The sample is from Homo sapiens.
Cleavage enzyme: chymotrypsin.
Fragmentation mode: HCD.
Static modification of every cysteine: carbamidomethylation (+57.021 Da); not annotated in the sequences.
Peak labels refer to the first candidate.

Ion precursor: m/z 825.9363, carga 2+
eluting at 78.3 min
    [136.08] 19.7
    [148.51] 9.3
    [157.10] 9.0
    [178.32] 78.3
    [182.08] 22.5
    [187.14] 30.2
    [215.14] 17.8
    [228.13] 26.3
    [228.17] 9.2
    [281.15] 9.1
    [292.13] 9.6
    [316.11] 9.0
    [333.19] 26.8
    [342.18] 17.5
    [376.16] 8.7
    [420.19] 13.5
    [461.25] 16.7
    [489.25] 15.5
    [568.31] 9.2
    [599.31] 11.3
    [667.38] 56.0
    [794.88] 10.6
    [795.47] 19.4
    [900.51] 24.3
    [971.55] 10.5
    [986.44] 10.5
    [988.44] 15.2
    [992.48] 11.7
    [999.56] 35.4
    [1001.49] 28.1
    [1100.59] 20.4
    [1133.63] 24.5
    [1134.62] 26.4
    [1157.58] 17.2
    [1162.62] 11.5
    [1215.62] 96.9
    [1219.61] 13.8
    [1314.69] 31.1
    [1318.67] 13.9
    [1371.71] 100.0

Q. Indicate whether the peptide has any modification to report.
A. No.

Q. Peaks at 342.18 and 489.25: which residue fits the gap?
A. The gap comes to 147.07. The residue that fits is phenylalanine (F), residue mass 147.07.

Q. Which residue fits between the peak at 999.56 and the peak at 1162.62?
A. The separation is 163.06, consistent with tyrosine (Y) at residue mass 163.06.

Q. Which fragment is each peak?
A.
| m/z | ion |
|---|---|
| 333.19 | y(2) +KW |
| 999.56 | y(8) |
| 1162.62 | y(9) +Y |
| 228.13 | b(2) +LN |
| 342.18 | b(3) +N |
| 489.25 | b(4) +F |
| 992.48 | b(8) |
| 1219.61 | b(10) +IN |
| 1318.67 | b(11) +V |
| 461.25 | a(4) |
| 376.16 | NNF internal |
| 568.31 | PKDIN internal |
| 667.38 | PKDINV internal |
| 136.08 | imm. Y |

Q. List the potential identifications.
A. LNNFYPKDINVKW
Certainty: 99%

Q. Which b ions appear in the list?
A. b2, b3, b4, b8, b10 and b11.

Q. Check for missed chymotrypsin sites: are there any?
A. 2: after L1 and F4.

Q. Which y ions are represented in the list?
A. y2, y8 and y9.